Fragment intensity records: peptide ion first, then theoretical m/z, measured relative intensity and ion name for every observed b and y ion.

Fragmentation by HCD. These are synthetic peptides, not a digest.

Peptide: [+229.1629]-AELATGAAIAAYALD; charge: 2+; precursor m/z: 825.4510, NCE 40
247.129 <4%> <y2+>
301.207 <5%> <b1+>
430.250 <8%> <b2+>
543.334 <11%> <b3+>
614.371 <18%> <b4+>
715.419 <9%> <b5+>
772.440 <28%> <b6+>
843.477 <43%> <b7+>
914.514 <100%> <b8+>
1027.599 <7%> <b9+>
1098.636 <5%> <b10+>

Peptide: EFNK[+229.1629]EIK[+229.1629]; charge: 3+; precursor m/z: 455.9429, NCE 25
245.184 <2%> <y2++>
277.118 <6%> <b2+>
374.713 <6%> <b4++>
376.276 <100%> <y1+>
439.234 <6%> <b5++>
488.334 <25%> <y4++>
489.360 <55%> <y2+>
495.777 <1%> <b6++>
545.355 <55%> <y5++>
618.402 <41%> <y3+>
618.889 <3%> <y6++>
748.419 <2%> <b4+>
877.462 <4%> <b5+>

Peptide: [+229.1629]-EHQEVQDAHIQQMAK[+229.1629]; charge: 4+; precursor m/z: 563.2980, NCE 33
248.639 <13%> <b2++>
312.669 <74%> <b3++>
359.213 <21%> <b1+>
376.276 <63%> <y1+>
377.190 <100%> <b4++>
426.724 <24%> <b5++>
435.212 <23%> <b9+++>
447.313 <97%> <y2+>
472.907 <15%> <b10+++>
490.754 <16%> <b6++>
496.272 <74%> <b2+>
515.593 <22%> <b11+++>
542.810 <18%> <y7++>
548.267 <49%> <b7++>
558.280 <15%> <b12+++>
578.353 <68%> <y3+>
583.786 <29%> <b8++>
624.330 <17%> <b3+>
635.842 <12%> <y9++>
652.315 <35%> <b9++>
699.872 <23%> <y10++>
706.412 <58%> <y4+>
708.857 <13%> <b10++>
749.406 <30%> <y11++>
753.373 <17%> <b4+>
772.886 <16%> <b11++>
813.927 <11%> <y12++>
834.471 <43%> <y5+>
836.916 <10%> <b12++>
947.555 <19%> <y6+>
1166.564 <11%> <b8+>